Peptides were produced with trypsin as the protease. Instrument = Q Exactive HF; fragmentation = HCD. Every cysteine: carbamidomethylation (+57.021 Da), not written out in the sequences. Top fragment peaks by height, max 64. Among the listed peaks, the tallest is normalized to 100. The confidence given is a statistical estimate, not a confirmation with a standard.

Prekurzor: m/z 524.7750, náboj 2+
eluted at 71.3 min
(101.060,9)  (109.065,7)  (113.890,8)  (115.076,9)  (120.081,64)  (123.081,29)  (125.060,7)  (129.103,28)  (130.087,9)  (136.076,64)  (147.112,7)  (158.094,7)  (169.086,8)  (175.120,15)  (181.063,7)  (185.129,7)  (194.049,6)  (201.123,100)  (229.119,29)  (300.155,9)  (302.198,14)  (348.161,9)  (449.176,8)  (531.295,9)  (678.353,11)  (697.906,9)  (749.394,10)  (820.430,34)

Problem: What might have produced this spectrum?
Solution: DIAAFLQDR
Estimated probability: 99%

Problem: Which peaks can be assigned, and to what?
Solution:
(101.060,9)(none)  (109.065,7)(none)  (113.890,8)(none)  (115.076,9)(none)  (120.081,64)(F immonium)  (123.081,29)(none)  (125.060,7)(none)  (129.103,28)(none)  (130.087,9)(none)  (136.076,64)(none)  (147.112,7)(none)  (158.094,7)(y1-NH3)  (169.086,8)(none)  (175.120,15)(y1)  (181.063,7)(none)  (185.129,7)(int(IA))  (194.049,6)(none)  (201.123,100)(a2)  (229.119,29)(b2)  (300.155,9)(b3)  (302.198,14)(none)  (348.161,9)(none)  (449.176,8)(none)  (531.295,9)(y4)  (678.353,11)(y5)  (697.906,9)(none)  (749.394,10)(y6)  (820.430,34)(y7)

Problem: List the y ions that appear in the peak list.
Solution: y1, y4, y5, y6 and y7.

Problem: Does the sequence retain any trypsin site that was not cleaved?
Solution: Zero missed sites.

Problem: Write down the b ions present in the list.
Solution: b2 and b3.

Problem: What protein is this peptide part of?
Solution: Aminotransferase class I/classII large domain-containing protein (PHATRDRAFT_34010, B7FUH0), residues 116 to 124.